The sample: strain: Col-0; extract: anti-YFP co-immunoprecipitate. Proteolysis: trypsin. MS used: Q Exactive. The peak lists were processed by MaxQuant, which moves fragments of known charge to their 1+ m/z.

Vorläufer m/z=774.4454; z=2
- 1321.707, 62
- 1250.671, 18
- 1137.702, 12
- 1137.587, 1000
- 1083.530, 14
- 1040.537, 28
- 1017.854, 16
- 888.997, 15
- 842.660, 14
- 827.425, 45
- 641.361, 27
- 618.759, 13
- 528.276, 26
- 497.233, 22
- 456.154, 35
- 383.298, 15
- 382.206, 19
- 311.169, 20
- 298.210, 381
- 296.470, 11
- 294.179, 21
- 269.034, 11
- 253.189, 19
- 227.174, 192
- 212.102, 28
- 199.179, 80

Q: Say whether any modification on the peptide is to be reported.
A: No.

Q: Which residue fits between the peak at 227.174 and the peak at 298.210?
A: The separation is 71.036, consistent with alanine (A) at residue mass 71.037.

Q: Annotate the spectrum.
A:
199.179	a2
212.102	PN internal
227.174	b2
294.179	y2
298.210	b3
311.169	PNV internal
382.206	PNVA internal
497.233	PNVAD internal
528.276	y4
641.361	y5
827.425	y7
1040.537	y9
1137.587	y10
1250.671	y11
1321.707	y12

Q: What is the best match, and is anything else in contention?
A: ILALPNVADIYAFK - 99%

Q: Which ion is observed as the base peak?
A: The peak at m/z 1137.587 comes from y10, that is, the last 10 residues (PNVADIYAFK), charge 1+.

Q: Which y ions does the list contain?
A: y2, y4, y5, y7, y9, y10, y11 and y12.

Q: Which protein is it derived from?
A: ARM repeat superfamily protein (At5g06120, F4K2C1), residues 806 to 819 (other genes whose proteins hold it: 2).

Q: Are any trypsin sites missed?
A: None.